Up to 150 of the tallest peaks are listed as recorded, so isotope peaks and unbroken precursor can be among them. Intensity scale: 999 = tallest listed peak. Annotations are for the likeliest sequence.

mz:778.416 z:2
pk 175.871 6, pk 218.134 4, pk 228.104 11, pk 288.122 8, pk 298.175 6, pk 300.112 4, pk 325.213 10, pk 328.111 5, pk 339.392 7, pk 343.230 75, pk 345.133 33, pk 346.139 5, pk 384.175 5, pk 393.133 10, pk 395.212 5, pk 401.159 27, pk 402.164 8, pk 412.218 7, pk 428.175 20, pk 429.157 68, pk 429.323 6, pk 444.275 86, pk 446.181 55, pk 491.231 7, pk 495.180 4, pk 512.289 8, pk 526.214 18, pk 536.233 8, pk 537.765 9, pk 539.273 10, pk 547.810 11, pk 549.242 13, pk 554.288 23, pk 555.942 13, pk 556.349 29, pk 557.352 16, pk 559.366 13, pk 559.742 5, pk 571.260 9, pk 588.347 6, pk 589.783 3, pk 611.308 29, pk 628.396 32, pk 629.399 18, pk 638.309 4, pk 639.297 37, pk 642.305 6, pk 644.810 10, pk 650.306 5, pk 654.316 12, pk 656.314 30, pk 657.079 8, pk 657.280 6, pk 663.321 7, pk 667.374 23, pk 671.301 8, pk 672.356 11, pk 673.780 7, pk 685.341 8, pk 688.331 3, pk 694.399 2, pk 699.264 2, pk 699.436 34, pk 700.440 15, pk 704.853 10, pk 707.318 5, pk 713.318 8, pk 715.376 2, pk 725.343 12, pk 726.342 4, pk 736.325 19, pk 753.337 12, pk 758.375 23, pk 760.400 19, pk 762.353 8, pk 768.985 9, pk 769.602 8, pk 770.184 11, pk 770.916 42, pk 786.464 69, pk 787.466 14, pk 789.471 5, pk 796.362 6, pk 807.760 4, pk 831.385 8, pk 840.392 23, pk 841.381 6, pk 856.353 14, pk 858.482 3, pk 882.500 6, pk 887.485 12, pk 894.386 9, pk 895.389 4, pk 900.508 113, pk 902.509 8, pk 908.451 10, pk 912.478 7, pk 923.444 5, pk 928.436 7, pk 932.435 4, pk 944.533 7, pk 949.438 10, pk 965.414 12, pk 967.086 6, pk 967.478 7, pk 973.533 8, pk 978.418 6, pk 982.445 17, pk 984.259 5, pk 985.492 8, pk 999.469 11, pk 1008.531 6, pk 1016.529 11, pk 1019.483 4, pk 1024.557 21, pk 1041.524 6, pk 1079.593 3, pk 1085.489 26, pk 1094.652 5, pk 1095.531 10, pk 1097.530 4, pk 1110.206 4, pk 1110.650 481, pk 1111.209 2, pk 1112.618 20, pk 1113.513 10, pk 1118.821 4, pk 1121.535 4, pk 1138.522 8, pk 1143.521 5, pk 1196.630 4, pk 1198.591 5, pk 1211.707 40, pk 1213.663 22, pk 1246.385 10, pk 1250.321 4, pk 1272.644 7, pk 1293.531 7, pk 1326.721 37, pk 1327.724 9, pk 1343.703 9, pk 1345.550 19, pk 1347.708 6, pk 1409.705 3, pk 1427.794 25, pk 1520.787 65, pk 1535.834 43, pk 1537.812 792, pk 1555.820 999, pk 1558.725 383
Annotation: 343.230: y3 +PVK, 444.275: y4 +T, 628.396: y6 +AI, 699.436: y7 +A, 786.464: y8 +S, 900.508: y9 +N, 1110.650: y11 +PL, 1211.707: y12 +T, 1326.721: y13 +D, 1427.794: y14 +T, 345.133: b3 +QTD, 446.181: b4 +T, 656.314: b6 +PL, 928.436: b9 +NSA, 999.469: b10 +A, 1409.705: b14, 882.500: y9-H2O, 328.111: b3-NH3, 428.175: b4-H2O, 429.157: b4-NH3, 526.214: b5-NH3, 638.309: b6-H2O, 639.297: b6-NH3, 753.337: b7-NH3, 982.445: b10-NH3, 1095.531: b11-NH3, 1555.820: parent, 298.175: int(TPV), 412.218: int(PLNS), 554.288: int(PLNSAA), 346.139: b3 iso1, 629.399: y6 iso1, 700.440: y7 iso1, 787.466: y8 iso1, 1327.724: y13 iso1
Candidate peptides:
1. QTDTPLNSAAITPVK (99%)
Modifications: none | Theoretical neutral mass: 1554.8253 Da | Intensity explained: 51% | Backbone bonds with an ion: 12 of 14 | Source protein: Eukaryotic translation initiation factor 3 subunit I (TIF34, A0A9W4UWF8) | Location: 272-286 | Organism: Periconia digitata | Precursor neutral mass: 1554.817 Da | Order not fixed by the main ion series: P5-L6, P13-V14

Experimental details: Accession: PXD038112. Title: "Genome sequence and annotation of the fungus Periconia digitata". The biological source of the sample is Periconia digitata. Sample conditions: strain: Y3 (CNCM I-4278); material: mycelium. Digestion was done with trypsin. Acquisition instrument: timsTOF Pro.